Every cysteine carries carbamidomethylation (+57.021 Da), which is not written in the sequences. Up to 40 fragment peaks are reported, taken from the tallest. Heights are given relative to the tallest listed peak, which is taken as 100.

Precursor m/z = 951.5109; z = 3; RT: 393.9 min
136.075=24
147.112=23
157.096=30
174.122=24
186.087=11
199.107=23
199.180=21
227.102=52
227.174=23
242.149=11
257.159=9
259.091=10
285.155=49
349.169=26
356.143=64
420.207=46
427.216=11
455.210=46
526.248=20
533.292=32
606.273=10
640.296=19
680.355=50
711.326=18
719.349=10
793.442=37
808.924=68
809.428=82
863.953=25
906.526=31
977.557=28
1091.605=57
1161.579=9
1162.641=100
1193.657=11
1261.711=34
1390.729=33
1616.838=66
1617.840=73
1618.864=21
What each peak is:
y1: 147.11
internal VG: 157.10
internal GQ: 186.09
b2-NH3: 199.11
internal IL-CO: 199.18
internal PE: 227.10
internal IL: 227.17
internal ALG: 242.15
internal EE: 259.09
internal VGQ: 285.16
y3: 349.17
internal PEE: 356.14
y4: 420.21
internal PEEV: 455.21
internal PEEVA: 526.25
y5: 533.29
y6: 680.36
y7: 793.44
y15++: 808.92
y15++ M+1: 809.43
y16-H2O++: 863.95
y8: 906.53
y9: 977.56
y10: 1091.61
y11: 1162.64
y12: 1261.71
y15: 1616.84
y15 M+1: 1617.84
Leading candidate: SKTTHALGRVGQPEEVANAILFLASDK, probability 90%
Formula: C125H206N36O40; Matched intensity: 85%; Backbone bonds with an ion: 12 of 26; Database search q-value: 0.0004; Order not shown by the fragments: S1-Q12, P13-E15, S25-D26

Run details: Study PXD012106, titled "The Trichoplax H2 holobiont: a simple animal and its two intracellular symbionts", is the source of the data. Species sampled: Trichoplax sp. H2. The protease here was trypsin. Which instrument and fragmentation? Q Exactive and HCD.